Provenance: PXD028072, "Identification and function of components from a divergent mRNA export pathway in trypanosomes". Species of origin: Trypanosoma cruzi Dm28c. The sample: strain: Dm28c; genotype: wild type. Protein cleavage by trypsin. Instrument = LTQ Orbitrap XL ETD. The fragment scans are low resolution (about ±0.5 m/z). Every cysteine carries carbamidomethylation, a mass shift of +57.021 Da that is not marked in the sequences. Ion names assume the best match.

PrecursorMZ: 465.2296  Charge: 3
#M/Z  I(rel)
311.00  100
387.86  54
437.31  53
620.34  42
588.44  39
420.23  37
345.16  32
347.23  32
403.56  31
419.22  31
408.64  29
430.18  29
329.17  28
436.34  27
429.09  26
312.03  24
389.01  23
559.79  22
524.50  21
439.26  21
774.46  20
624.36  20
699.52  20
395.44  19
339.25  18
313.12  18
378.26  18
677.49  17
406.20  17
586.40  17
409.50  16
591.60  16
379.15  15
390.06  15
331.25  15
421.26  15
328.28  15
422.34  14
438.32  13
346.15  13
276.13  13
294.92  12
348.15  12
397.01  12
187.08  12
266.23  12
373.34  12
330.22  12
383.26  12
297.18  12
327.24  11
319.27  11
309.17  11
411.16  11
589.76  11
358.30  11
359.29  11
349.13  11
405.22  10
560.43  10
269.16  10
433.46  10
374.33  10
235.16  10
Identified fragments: 276.13 [y2]; 311.00 [b5(2+)]; 339.25 [b6(2+)]; 347.23 [y3]; 387.86 [y7(2+)]; 403.56 [b7(2+)]; 439.26 [b4-18]; 524.50 [b9(2+)]; 559.79 [b10(2+)]; 588.44 [y5]; 620.34 [b5]; 624.36 [b11(2+)]; 677.49 [b6]; 774.46 [y7]
Proposed peptide: HATFYGEQLAEK
Probability correct: 99%
Other candidates: -
Mods: none
Chemical formula: C63H92N16O20
Calculated monoisotopic mass: 1392.6674 Da
Error: -0.3 ppm
Explained intensity: 35%
Backbone bonds with an ion: 6 of 11
Measured neutral mass: 1392.667 Da
Residues whose order the peaks leave open: H1-Y5, Q8-L9